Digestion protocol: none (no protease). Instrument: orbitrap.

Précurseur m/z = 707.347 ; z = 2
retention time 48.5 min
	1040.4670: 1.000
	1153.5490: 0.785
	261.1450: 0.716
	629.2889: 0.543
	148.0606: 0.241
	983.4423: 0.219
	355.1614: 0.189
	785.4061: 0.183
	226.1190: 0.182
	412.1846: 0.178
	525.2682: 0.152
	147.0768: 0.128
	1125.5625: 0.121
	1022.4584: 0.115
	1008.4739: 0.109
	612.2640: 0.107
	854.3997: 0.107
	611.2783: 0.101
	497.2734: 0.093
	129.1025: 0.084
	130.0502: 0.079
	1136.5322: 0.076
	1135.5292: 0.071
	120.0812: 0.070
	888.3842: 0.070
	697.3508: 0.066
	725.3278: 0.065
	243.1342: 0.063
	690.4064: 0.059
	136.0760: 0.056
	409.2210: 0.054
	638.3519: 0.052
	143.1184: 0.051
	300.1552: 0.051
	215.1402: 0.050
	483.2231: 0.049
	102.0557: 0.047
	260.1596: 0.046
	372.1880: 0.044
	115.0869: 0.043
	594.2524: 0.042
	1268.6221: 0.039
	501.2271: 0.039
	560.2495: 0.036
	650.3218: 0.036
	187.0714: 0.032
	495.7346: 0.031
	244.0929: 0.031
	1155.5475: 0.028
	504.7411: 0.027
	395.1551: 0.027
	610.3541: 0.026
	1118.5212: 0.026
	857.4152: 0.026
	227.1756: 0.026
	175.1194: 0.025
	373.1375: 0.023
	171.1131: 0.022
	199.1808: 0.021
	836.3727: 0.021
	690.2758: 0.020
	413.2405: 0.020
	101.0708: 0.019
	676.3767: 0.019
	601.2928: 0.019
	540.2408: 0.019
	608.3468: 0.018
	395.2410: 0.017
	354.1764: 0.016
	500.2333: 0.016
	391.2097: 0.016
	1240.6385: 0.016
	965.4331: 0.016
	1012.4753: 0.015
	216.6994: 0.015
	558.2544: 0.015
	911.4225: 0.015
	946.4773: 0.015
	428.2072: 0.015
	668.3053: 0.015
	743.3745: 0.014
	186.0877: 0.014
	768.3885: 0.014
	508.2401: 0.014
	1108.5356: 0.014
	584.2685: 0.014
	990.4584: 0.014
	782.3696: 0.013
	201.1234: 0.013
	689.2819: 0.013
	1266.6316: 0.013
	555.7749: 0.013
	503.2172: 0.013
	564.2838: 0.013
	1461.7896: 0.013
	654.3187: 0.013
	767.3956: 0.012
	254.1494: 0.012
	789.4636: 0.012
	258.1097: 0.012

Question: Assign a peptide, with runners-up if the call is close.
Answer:
* KNEEGAPQEGILE, very high

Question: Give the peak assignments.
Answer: {"101.0708": "immonium Q", "102.0557": "immonium E", "130.0502": "y1-H2O", "143.1184": "int GI-CO", "148.0606": "y1", "171.1131": "int GI", "187.0714": "int EG", "199.1808": "int IL-CO", "226.1190": "b2-NH3", "227.1756": "int IL", "243.1342": "y2-H2O", "244.0929": "int NE", "258.1097": "int QE", "261.1450": "y2", "300.1552": "int EGI", "354.1764": "b3-H2O", "355.1614": "b3-NH3", "372.1880": "b3", "373.1375": "int NEE", "412.1846": "int PQEG", "413.2405": "y4-H2O", "483.2231": "b4-H2O", "501.2271": "b4", "525.2682": "int PQEGI", "540.2408": "b5-H2O", "558.2544": "b5", "601.2928": "a6", "611.2783": "b6-H2O", "612.2640": "b6-NH3", "629.2889": "b6", "638.3519": "int PQEGIL", "767.3956": "y7-H2O", "785.4061": "y7", "854.3997": "b8", "965.4331": "b9-H2O", "983.4423": "b9", "1012.4753": "a10", "1022.4584": "b10-H2O", "1040.4670": "b10", "1135.5292": "b11-H2O", "1136.5322": "b11-NH3", "1153.5490": "b11", "1266.6316": "b12"}

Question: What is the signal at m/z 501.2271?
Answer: m/z: 501.2271 | Ion: b4 | Description: the first 4 residues (KNEE), charge 1+

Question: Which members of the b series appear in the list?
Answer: b3, b4, b5, b6, b8, b9, b10, b11 and b12.

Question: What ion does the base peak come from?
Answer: The identity of the m/z 1040.4670 peak is b10: the first 10 residues (KNEEGAPQEG), charge 1+.

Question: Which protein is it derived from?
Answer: Alpha-synuclein (SNCA, P37840), residues 102 to 114.